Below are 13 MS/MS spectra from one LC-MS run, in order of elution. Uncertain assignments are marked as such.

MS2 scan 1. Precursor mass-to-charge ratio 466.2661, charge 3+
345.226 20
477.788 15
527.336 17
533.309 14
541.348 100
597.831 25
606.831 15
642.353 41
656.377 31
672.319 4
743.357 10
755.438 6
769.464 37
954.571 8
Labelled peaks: no ion series assigned
Candidate peptides: no peptide assigned
Neutral mass: 1395.776 Da

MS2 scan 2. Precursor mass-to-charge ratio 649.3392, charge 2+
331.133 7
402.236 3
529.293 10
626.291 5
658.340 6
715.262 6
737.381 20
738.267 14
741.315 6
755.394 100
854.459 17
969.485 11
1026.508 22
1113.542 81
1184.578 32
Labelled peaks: 755.394 -> y7+, 1113.542 -> y11+, 1184.578 -> y12+, 1026.508 -> y10+, 737.381 -> y7-H2O+, 854.459 -> y8+, 969.485 -> y9+, 529.293 -> y5+, 658.340 -> y6+
Candidate peptides: {"IASGDVPET[-18.0106]IEGK": 0.40, "IASGDVPETIE[-18.0106]GK": 0.35, "IASGDVPE[-18.0106]TIEGK": 0.10}
The doubt is over which residue is modified.
Neutral mass: 1296.664 Da

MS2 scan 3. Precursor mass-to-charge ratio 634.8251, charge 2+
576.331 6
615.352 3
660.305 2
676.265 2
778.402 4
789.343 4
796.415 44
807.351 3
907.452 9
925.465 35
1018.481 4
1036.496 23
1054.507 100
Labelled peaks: 1054.507 -> y9+, 796.415 -> y7+, 925.465 -> y8+, 1036.496 -> y9-H2O+, 907.452 -> y8-H2O+, 576.331 -> y5+, 778.402 -> y7-H2O+, 615.352 -> y6-H2O+
Candidate peptides: {"TLEEYGTNLTK": 0.90}
Modified residues: none
Bonds covered: 4 of 10
Neutral mass: 1267.636 Da

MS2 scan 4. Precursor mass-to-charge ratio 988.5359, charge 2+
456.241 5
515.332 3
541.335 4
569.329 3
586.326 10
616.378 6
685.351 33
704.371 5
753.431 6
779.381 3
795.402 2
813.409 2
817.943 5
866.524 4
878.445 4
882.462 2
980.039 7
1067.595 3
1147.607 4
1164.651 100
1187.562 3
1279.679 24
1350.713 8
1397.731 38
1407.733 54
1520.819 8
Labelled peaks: 1164.651 -> y10+, 1407.733 -> y13+, 1279.679 -> y11+, 1350.713 -> y12+, 1520.819 -> y14+, 753.431 -> y6+, 616.378 -> y5+, 704.371 -> y13++, 456.241 -> b4+, 817.943 -> y15++, 541.335 -> a5+, 866.524 -> y7+, 515.332 -> y4+, 569.329 -> b5+, 1067.595 -> y9+, 882.462 -> y16++, 795.402 -> b15++
Candidate peptides: {"VLENLGADPSNIHTQVIR": 0.75, "none of these": 0.25}
Neutral mass: 1975.057 Da

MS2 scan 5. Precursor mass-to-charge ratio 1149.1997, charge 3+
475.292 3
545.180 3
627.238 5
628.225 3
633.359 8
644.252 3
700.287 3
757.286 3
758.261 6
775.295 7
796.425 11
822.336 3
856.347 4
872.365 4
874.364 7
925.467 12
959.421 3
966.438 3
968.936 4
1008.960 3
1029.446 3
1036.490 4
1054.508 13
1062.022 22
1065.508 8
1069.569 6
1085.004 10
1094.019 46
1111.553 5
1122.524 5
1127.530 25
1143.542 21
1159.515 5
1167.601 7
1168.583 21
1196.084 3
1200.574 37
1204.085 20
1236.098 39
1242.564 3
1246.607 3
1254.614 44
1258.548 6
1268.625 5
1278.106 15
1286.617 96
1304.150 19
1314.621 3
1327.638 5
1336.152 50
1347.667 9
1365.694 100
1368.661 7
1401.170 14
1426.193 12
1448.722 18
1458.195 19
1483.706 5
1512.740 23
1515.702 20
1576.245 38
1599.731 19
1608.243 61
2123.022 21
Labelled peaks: 1365.694 -> y12+, 1286.617 -> y25++, 1608.243 -> y31++, 1336.152 -> y26++, 1094.019 -> y21++, 1254.614 -> y25-CH4SO++, 1236.098 -> y24++, 1576.245 -> y31-CH4SO++, 1200.574 -> y23++, 1512.740 -> y13+, 1062.022 -> y21-CH4SO++, 2123.022 -> y21-CH4SO+, 1168.583 -> y23-CH4SO++, 1304.150 -> y26-CH4SO++, 1458.195 -> y28++, 1599.731 -> b31++, 1278.106 -> y25-NH3++, 1054.508 -> y9+, 1426.193 -> y28-CH4SO++, 925.467 -> y8+, 796.425 -> y7+, 633.359 -> y6+, 1065.508 -> y20++, 775.295 -> b7+, 874.364 -> b8+, 1167.601 -> y10+, 1327.638 -> y26-NH3++, 856.347 -> b8-H2O+, 1036.490 -> y9-H2O+, 475.292 -> y4+, 757.286 -> b7-H2O+
Candidate peptides: {"MVGENN[+0.9840]EVTANVGGGSSSNKM[+15.9949]PTLEEYGTNLTK": 0.60, "MVGEN[+0.9840]NEVTANVGGGSSSNKM[+15.9949]PTLEEYGTNLTK": 0.15, "none of these": 0.25}
The doubt is over which residue is modified.
Neutral mass: 3444.577 Da

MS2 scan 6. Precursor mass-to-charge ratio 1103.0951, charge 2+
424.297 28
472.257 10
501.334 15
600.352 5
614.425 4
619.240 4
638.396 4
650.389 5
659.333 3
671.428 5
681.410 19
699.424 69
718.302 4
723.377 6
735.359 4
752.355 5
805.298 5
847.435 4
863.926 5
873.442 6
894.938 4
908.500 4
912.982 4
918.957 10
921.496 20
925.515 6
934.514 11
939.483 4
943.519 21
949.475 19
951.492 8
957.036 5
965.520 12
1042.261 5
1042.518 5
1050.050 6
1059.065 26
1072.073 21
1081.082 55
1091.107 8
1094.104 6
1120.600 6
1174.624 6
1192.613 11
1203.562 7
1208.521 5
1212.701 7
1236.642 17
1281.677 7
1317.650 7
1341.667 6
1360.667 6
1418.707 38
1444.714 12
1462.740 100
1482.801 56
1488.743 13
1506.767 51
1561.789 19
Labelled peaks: 699.424 -> b6+, 1506.767 -> y13+, 949.475 -> b8+, 681.410 -> b6-H2O+, 1488.743 -> y13-H2O+, 472.257 -> b4+, 600.352 -> b5+, 671.428 -> a6+, 614.425 -> y5+
Candidate peptides: {"FQPVKVPEPTVDETIQILK + an aluminium ion in place of three protons (+23.958 Da) (site open)": 0.40, "none of these": 0.60}
Neutral mass: 2204.176 Da

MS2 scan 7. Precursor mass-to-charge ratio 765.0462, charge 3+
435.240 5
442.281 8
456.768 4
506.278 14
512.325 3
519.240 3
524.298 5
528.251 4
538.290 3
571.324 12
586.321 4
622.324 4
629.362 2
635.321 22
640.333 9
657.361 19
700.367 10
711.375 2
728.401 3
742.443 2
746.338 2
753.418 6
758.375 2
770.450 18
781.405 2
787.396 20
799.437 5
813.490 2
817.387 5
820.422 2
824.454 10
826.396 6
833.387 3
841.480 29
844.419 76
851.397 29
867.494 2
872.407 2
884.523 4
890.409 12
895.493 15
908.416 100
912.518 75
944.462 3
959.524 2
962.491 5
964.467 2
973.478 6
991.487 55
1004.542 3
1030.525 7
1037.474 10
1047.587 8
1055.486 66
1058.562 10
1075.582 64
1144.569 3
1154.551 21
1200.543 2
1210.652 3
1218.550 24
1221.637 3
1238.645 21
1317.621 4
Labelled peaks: 908.416 -> y8+, 844.419 -> y8-CH4SO+, 912.518 -> b9+, 1055.486 -> y9+, 1075.582 -> b10+, 991.487 -> y9-CH4SO+, 841.480 -> b8+, 851.397 -> y7+, 1218.550 -> y10+, 635.321 -> y5+, 1154.551 -> y10-CH4SO+, 1238.645 -> b11+, 787.396 -> y7-CH4SO+, 657.361 -> b6+, 770.450 -> b7+, 895.493 -> b9-NH3+, 506.278 -> y4+, 890.409 -> y8-H2O+, 571.324 -> y5-CH4SO+, 700.367 -> y6-CH4SO+, 1058.562 -> b10-NH3+, 824.454 -> b8-NH3+, 1037.474 -> y9-H2O+, 640.333 -> b6-NH3+, 1047.587 -> a10+, 442.281 -> y4-CH4SO+, 1030.525 -> y18-NH3++, 753.418 -> b7-NH3+, 973.478 -> y17-H2O++, 435.240 -> y3+, 528.251 -> y9++, 884.523 -> a9+, 1317.621 -> y11-CH4SO+, 586.321 -> b5+, 538.290 -> b10++, 1210.652 -> a11+, 519.240 -> y9-H2O++, 833.387 -> y7-H2O+, 1200.543 -> y10-H2O+, 629.362 -> a6+, 813.490 -> a8+
Candidate peptides: {"SELAK[+57.0215]ALAAYYFGSEEAM[+15.9949]IR": 0.40, "[+57.0215]-SELAKALAAYYFGSEEAM[+15.9949]IR": 0.15, "SE[+57.0215]LAKALAAYYFGSEEAM[+15.9949]IR": 0.15, "none of these": 0.30}
The doubt is over which residue is modified.
Neutral mass: 2292.117 Da

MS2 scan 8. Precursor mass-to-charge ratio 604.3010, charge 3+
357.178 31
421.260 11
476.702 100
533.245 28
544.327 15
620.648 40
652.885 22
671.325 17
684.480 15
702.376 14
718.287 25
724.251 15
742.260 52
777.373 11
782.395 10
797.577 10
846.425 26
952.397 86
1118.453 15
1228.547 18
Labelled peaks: 476.702 -> y8++, 952.397 -> y8+, 742.260 -> y6+, 357.178 -> b3+, 533.245 -> y9++, 1228.547 -> y10+, 671.325 -> y11++, 724.251 -> y6-H2O+
Candidate peptides: {"LDQLIYIPLPDEDSR + an aluminium ion in place of three protons (+23.958 Da) (site open)": 0.40, "none of these": 0.60}
Neutral mass: 1809.881 Da

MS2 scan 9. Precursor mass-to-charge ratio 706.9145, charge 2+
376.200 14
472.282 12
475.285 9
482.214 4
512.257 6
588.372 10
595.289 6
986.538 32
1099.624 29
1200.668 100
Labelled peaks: 1200.668 -> y12+, 986.538 -> y10+, 1099.624 -> y11+, 588.372 -> y6+, 475.285 -> y5+
Candidate peptides: {"VITLD[-18.0106]MGLLVAGTK": 0.35, "none of these": 0.65}
Neutral mass: 1411.814 Da

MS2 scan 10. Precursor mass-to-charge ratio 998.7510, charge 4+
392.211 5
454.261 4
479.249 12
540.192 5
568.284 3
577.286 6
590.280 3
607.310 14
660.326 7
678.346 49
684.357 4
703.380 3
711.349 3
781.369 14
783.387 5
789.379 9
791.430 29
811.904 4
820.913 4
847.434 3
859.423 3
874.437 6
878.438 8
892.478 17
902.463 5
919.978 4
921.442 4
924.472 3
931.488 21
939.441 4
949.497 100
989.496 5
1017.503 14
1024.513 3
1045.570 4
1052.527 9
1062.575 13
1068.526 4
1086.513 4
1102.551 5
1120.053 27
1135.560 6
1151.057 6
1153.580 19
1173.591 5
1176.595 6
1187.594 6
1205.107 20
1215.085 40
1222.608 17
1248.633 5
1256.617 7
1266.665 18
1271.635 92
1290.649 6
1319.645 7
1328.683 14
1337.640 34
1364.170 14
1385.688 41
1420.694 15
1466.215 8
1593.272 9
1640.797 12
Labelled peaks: 949.497 -> y10+, 1271.635 -> b24++, 678.346 -> y7+, 1385.688 -> b26++, 1215.085 -> b23++, 1337.640 -> y13+, 791.430 -> y8+, 1120.053 -> y21++, 931.488 -> y10-H2O+, 1205.107 -> y23++, 1153.580 -> b11+, 1266.665 -> b12+, 1222.608 -> y12+, 892.478 -> y9+, 781.369 -> b7+, 607.310 -> y6+, 1017.503 -> y19-NH3++, 1062.575 -> y11+, 479.249 -> y5+, 1640.797 -> b16+, 1052.527 -> b10+, 660.326 -> y7-H2O+, 1319.645 -> y13-H2O+, 1135.560 -> b11-H2O+, 1176.595 -> y22++, 577.286 -> b11++, 783.387 -> b15-H2O++, 392.211 -> y4+, 1248.633 -> b12-H2O+, 540.192 -> int(PDPDN[+0.9840]), 939.441 -> b9+, 684.357 -> b13++, 811.904 -> b16-H2O++, 454.261 -> b4+, 1045.570 -> y11-NH3+, 921.442 -> b9-H2O+, 820.913 -> b16++, 590.280 -> y6-NH3+, 568.284 -> b11-H2O++
Candidate peptides: {"IKPDPDN[+0.9840]GTITITDTGIGMTKEELIDC[+57.0215]LGTIAQSGTSK": 0.95}
Modified residues: deamidation on N7 and carbamidomethylation on C27
Bonds covered: 22 of 37
Neutral mass: 3990.975 Da

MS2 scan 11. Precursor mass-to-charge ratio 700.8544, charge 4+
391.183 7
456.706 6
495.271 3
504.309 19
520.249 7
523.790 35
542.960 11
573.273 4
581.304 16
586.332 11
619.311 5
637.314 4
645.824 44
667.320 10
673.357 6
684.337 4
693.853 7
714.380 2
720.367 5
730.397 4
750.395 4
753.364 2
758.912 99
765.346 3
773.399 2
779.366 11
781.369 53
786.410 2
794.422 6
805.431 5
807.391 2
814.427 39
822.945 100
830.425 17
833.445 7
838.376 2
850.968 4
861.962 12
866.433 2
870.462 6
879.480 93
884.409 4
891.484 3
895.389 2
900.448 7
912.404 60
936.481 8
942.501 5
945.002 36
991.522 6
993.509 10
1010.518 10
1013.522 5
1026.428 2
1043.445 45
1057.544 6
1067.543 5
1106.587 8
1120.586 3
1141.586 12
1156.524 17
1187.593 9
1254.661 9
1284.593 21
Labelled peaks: 822.945 -> y14++, 758.912 -> y13++, 879.480 -> y15++, 912.404 -> b8+, 781.369 -> b7+, 1043.445 -> b9+, 645.824 -> y11++, 814.427 -> y14-NH3++, 945.002 -> y16++, 523.790 -> y9++, 1284.593 -> b11+, 1156.524 -> b10+, 581.304 -> y10++, 1010.518 -> y17++, 667.320 -> b6+, 936.481 -> y16-NH3++, 520.249 -> b5+, 391.183 -> b7++, 693.853 -> y12-NH3++, 833.445 -> y7+, 870.462 -> y15-H2O++, 456.706 -> b8++, 619.311 -> y5+, 1067.543 -> y18++, 720.367 -> y6+, 884.409 -> a8+, 750.395 -> y13-NH3++, 637.314 -> y11-NH3++, 495.271 -> y8++, 1026.428 -> b9-NH3+, 753.364 -> a7+, 895.389 -> b8-NH3+
Candidate peptides: {"AHPDVFNMMLQILEDGRLTDSK[+57.0215]GR": 0.60, "AHPDVFNMMLQILEDGRLTD[+57.0215]SKGR": 0.15, "none of these": 0.25}
The doubt is over which residue is modified.
Neutral mass: 2799.388 Da

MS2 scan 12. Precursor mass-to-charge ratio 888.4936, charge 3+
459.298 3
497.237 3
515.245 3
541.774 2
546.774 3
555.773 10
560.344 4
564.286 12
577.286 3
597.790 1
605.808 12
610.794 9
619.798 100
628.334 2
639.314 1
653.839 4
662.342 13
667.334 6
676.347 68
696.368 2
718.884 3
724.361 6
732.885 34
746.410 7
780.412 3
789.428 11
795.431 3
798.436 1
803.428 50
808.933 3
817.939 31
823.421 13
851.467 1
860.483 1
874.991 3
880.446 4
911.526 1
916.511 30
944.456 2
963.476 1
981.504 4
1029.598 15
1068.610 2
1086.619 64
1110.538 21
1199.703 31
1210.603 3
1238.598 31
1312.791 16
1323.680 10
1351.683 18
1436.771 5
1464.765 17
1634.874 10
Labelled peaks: 619.798 -> b10++, 676.347 -> b11++, 1086.619 -> y9+, 732.885 -> b12++, 1199.703 -> y10+, 1238.598 -> b10+, 1351.683 -> b11+, 1464.765 -> b12+, 1312.791 -> y11+, 789.428 -> b13++, 1323.680 -> a11+, 610.794 -> b10-H2O++, 724.361 -> b12-NH3++, 667.334 -> b11-H2O++, 1436.771 -> a12+, 1210.603 -> a10+, 780.412 -> b13-H2O++, 515.245 -> y4-NH3+, 577.286 -> b4+, 1068.610 -> y9-H2O+, 628.334 -> y5-NH3+
Candidate peptides: {"RQ[+0.9840]QYSTLTQMIILQLTVILEDR": 0.30, "RQQ[+0.9840]YSTLTQMIIQLLTVILEDR": 0.05, "RQ[+0.9840]QYSTLTQMIIQLLTVILEDR": 0.05, "none of these": 0.60}
Neutral mass: 2662.459 Da

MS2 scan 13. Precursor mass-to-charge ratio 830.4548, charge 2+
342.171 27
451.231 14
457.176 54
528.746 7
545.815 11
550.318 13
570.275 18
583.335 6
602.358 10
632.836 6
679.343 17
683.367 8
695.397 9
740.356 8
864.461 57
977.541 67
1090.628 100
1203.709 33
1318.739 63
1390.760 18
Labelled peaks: 1090.628 -> y10+, 977.541 -> y9+, 1203.709 -> y11+, 570.275 -> b5+, 545.815 -> y10++, 602.358 -> y11++, 695.397 -> y13++, 683.367 -> b6+
Candidate peptides: {"[+27.9949]-EIGELIAKAM[+15.9949]EKVGK": 0.35, "none of these": 0.65}
Neutral mass: 1658.895 Da

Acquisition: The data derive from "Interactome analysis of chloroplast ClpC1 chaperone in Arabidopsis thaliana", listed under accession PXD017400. Taxon: Arabidopsis thaliana. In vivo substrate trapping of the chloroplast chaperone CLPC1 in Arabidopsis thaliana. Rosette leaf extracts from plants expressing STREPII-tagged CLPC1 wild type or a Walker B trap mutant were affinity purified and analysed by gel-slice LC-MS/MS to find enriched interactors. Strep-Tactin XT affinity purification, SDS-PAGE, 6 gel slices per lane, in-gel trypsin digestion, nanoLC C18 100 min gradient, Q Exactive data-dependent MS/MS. Sample details: material: rosette leaf, StrepTactin affinity eluate. The digest was prepared with trypsin. Mass spectrometer used: Q Exactive.